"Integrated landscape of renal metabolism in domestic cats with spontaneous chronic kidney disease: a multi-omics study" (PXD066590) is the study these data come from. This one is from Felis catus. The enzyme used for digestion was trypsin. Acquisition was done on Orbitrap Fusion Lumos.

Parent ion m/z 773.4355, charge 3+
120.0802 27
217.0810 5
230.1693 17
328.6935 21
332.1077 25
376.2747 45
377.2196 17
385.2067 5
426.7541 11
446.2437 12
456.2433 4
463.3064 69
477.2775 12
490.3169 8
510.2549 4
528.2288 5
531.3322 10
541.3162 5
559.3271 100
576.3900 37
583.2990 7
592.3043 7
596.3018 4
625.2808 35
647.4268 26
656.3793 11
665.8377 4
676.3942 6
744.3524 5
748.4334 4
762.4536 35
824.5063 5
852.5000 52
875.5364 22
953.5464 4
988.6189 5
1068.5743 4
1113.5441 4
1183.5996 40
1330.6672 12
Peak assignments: 376.2747 -> y1 +K[TMT6plex] | 463.3064 -> y2 +S | 576.3900 -> y3 +L | 647.4268 -> y4 +A | 762.4536 -> y5 +D | 875.5364 -> y6 +L | 988.6189 -> y7 +L | 446.2437 -> b2 +[TMT6plex]-ES | 559.3271 -> b3 +L | 656.3793 -> b4 +P | 852.5000 -> b6 +PV | 953.5464 -> b7 +T | 1068.5743 -> b8 +D | 1183.5996 -> b9 +D | 1330.6672 -> b10 +F | 541.3162 -> b3-H2O | 531.3322 -> a3 | 824.5063 -> a6 | 217.0810 -> int. TD | 332.1077 -> int. TDD | 510.2549 -> int. PPVTD | 528.2288 -> int. PVTDD | 625.2808 -> int. PPVTDD | 120.0802 -> Imm-F | 230.1693 -> intact tag
Likeliest peptide: [TMT6plex]-ESLPPVTDDFLLDALSK[TMT6plex] [almost certain]
Mods: a TMT 6/10/11-plex tag on the N-terminus and a TMT 6/10/11-plex tag on K17
Chemical formula: C100[13C]8H174N20[15N]2O33
Bonds covered: 14 of 16
Source protein: Calpastatin (CAST, A0ABI7WUM1)
Location: 586-602